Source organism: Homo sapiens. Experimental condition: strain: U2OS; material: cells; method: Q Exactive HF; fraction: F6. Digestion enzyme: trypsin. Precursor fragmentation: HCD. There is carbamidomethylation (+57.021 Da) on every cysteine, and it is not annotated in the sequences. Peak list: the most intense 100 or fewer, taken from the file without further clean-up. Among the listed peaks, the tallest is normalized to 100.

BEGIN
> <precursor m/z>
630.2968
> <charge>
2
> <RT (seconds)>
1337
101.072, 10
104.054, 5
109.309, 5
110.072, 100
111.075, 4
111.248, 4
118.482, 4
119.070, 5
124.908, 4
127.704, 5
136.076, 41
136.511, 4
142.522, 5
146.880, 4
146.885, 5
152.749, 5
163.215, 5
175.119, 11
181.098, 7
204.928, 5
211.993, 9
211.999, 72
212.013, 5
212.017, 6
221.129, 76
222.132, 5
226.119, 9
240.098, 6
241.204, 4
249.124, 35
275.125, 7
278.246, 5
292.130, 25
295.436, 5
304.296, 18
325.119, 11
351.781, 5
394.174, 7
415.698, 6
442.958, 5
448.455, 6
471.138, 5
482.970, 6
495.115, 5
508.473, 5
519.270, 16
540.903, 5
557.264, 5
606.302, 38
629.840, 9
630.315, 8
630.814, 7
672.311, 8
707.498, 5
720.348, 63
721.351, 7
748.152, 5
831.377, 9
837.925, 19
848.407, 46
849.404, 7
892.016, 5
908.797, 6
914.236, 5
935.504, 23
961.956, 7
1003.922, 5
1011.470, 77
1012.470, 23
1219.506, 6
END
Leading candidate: TFYQNSALCR [99%]
Mods: only the fixed ones | Molecular formula: C54H82N16O17S | Mass error: +2.1 ppm | Explained intensity: 50% | Organism: Homo sapiens | Stretches of unproven order: T1-F2, A7-C9
Labelled peaks:
- 101.072: imm Q
- 136.076: imm Y
- 175.119: y1
- 221.129: a2
- 222.132: a2 M+1
- 249.124: b2
- 292.130: int(YQ)
- 394.174: b3-H2O
- 415.698: y7-H2O++
- 519.270: y4
- 606.302: y5
- 720.348: y6
- 721.351: y6 M+1
- 831.377: y7-NH3
- 848.407: y7
- 849.404: y7 M+1
- 1011.470: y8
- 1012.470: y8 M+1